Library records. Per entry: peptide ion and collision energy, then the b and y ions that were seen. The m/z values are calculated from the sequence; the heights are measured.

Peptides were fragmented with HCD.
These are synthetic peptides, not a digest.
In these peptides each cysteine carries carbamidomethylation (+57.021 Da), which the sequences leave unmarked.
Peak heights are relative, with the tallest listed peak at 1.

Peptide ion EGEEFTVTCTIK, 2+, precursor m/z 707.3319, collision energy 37
```
622.323 (1.000) "y_5",
147.113 (0.820) "y_1",
187.071 (0.568) "b_2",
822.439 (0.566) "y_7",
521.275 (0.473) "y_4",
721.391 (0.416) "y_6",
260.197 (0.357) "y_2",
316.114 (0.314) "b_3",
361.245 (0.302) "y_3",
969.507 (0.227) "y_8"
```

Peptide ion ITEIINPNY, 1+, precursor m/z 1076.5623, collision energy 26
```
393.177 (1.000) "y_3",
457.266 (0.734) "b_4",
507.220 (0.688) "y_4",
684.393 (0.534) "b_6",
344.182 (0.424) "b_3",
570.350 (0.316) "b_5",
296.124 (0.092) "y_2",
620.304 (0.073) "y_5",
895.488 (0.053) "b_8",
215.139 (0.050) "b_2",
781.445 (0.046) "b_7",
733.388 (0.034) "y_6",
862.430 (0.019) "y_7",
182.081 (0.007) "y_1"
```

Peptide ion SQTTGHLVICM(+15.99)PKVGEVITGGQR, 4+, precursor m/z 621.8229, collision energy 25
```
518.268 (1.000) "y_5",
927.466 (0.765) "b_17^2",
417.220 (0.503) "y_4",
757.065 (0.396) "y_21^3",
877.932 (0.381) "b_16^2",
259.638 (0.288) "y_5^2",
984.008 (0.181) "b_18^2",
216.098 (0.139) "b_2",
631.352 (0.122) "y_6",
316.180 (0.106) "y_6^2",
690.024 (0.078) "b_19^3",
824.426 (0.072) "b_8",
360.199 (0.069) "y_3",
937.510 (0.055) "b_9",
830.929 (0.054) "y_15^2",
1244.576 (0.050) "b_11",
723.382 (0.049) "y_20^3",
585.624 (0.048) "b_16^3",
317.146 (0.025) "b_3"
```

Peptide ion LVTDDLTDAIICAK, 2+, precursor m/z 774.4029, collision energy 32
```
213.160 (1.000) "b_2",
891.460 (0.757) "y_8",
1335.646 (0.751) "y_12",
378.181 (0.705) "y_3",
491.265 (0.677) "y_4",
790.413 (0.501) "y_7",
675.386 (0.438) "y_6",
1234.598 (0.273) "y_11",
1119.571 (0.265) "y_10",
147.113 (0.253) "y_1",
1004.544 (0.251) "y_9",
604.349 (0.214) "y_5",
218.150 (0.181) "y_2",
314.207 (0.143) "b_3",
544.261 (0.130) "b_5",
429.234 (0.069) "b_4"
```

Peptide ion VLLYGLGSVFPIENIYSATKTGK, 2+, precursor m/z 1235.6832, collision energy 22
```
1421.763 (1.000) "y_13",
1568.832 (0.871) "y_14",
1049.603 (0.563) "b_10",
902.535 (0.411) "b_9",
659.413 (0.369) "b_6",
1073.065 (0.333) "y_20^2",
1129.607 (0.283) "y_21^2",
1811.954 (0.237) "y_17",
991.533 (0.235) "y_19^2",
716.434 (0.198) "b_7",
692.394 (0.182) "y_7",
305.182 (0.180) "y_3",
855.457 (0.177) "y_8",
803.466 (0.172) "b_8",
1754.932 (0.148) "y_16",
1667.900 (0.145) "y_15",
1082.584 (0.135) "y_10",
433.277 (0.128) "y_4",
534.325 (0.126) "y_5",
1211.627 (0.116) "y_11",
326.244 (0.103) "b_3",
906.481 (0.096) "y_17^2",
963.023 (0.093) "y_18^2",
546.329 (0.090) "b_5",
1134.120 (0.090) "b_21^2",
1615.909 (0.070) "b_15",
605.362 (0.067) "y_6",
1982.059 (0.066) "y_19",
1083.596 (0.063) "b_20^2",
1388.782 (0.060) "b_13",
1778.973 (0.051) "b_16",
968.541 (0.051) "y_9",
489.307 (0.051) "b_4",
1324.711 (0.050) "y_12",
1259.740 (0.049) "b_12",
1186.149 (0.046) "y_22^2",
834.454 (0.034) "y_15^2"
```